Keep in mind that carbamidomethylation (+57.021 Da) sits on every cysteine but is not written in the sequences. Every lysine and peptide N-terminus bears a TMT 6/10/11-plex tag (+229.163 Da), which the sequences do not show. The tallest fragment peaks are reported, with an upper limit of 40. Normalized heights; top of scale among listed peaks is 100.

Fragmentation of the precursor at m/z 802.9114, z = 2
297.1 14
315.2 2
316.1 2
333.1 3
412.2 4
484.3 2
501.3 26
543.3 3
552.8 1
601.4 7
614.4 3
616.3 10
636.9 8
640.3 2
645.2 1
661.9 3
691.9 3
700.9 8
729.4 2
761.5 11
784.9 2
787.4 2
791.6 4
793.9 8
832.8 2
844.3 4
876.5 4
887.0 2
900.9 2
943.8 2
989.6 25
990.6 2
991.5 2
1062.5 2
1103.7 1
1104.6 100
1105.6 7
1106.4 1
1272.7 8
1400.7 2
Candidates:
- ALEAFDLDPAQW	secure, 99%
Mods: only the fixed ones
Formula: C72[13C]4H110N15[15N]O22
Calculated monoisotopic mass: 1603.8085 Da
Bond coverage: 8 of 11
Protein match: Serine hydroxymethyltransferase, mitochondrial (SHMT2, P34897)
Species: Homo sapiens
Peptide ends: one end was not made by the enzyme
Peak identities:
297.1 14 unknown
315.2 2 y2-H2O
316.1 2 unknown
333.1 3 y2
412.2 4 unknown
484.3 2 unknown
501.3 26 y4
543.3 3 b3
552.8 1 unknown
601.4 7 unknown
614.4 3 b4
616.3 10 y5
636.9 8 unknown
640.3 2 unknown
645.2 1 unknown
661.9 3 unknown
691.9 3 unknown
700.9 8 unknown
729.4 2 unknown
761.5 11 b5
784.9 2 unknown
787.4 2 unknown
791.6 4 unknown
793.9 8 precursor-H2O^2+
832.8 2 unknown
844.3 4 y7
876.5 4 b6
887.0 2 unknown
900.9 2 unknown
943.8 2 unknown
989.6 25 b7
990.6 2 b7 isotope
991.5 2 y8
1062.5 2 unknown
1103.7 1 unknown
1104.6 100 b8
1105.6 7 b8 isotope
1106.4 1 unknown
1272.7 8 b10
1400.7 2 b11

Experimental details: Taxon: Homo sapiens. Recorded for this sample: fraction: 2. The sample was digested using trypsin. Instrument = Orbitrap Fusion Lumos; fragmentation = CID. Fragments were measured at unit resolution, so match them within 0.5 m/z.